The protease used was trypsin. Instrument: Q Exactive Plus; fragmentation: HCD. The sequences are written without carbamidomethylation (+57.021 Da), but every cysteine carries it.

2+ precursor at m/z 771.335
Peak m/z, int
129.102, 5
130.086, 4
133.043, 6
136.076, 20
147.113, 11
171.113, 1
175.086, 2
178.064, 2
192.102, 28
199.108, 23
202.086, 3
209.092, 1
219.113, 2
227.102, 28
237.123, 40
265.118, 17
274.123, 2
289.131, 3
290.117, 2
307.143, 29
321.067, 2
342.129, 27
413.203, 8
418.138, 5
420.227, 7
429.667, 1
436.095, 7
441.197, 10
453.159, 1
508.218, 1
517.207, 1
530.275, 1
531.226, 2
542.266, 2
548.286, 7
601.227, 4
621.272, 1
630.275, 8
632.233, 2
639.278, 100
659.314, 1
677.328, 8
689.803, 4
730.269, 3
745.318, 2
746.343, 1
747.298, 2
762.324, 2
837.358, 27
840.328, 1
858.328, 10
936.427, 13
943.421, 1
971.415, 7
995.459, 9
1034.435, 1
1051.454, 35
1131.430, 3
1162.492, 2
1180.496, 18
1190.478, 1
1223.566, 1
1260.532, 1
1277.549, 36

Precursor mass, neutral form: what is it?
Taking the proton mass 1.00728 off the m/z and then multiplying by 2 gives 1540.655 Da.

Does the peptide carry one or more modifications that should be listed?
No, there is none to report.

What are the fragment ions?
y1-H2O: 129.102
y1-NH3: 130.086
immonium C(cam): 133.043
immonium Y: 136.076
y1: 147.113
int(TP-CO): 171.113
int(TP): 199.108
int(PE-H2O): 209.092
int(PE): 227.102
a2: 237.123
b2: 265.118
int(IC): 274.123
y2-H2O: 289.131
y2-NH3: 290.117
y2: 307.143
int(PED): 342.129
int(CEQ): 418.138
y3: 420.227
int(PEDV): 441.197
int(VCEQ): 517.207
y4-H2O: 530.275
int(CEQI): 531.226
y4: 548.286
int(PEDVC): 601.227
y10-H2O²⁺: 630.275
y10²⁺: 639.278
y5-H2O: 659.314
y5: 677.328
y11²⁺: 689.803
int(PEDVCE): 730.269
parent-H2O²⁺: 762.324
y6: 837.358
y7: 936.427
y8-NH3: 1034.435
y8: 1051.454
y9-H2O: 1162.492
y9: 1180.496
y10-NH3: 1260.532
y10: 1277.549

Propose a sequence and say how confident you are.
1. YTPEDVCEQICK (0.99)

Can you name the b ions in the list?
b2.

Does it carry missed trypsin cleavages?
Zero.

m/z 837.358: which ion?
m/z 837.358 = y6; the last 6 residues (CEQICK), charge 1+.

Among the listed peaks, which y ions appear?
y1, y2, y3, y4, y5, y6, y7, y8, y9, y10 and y11.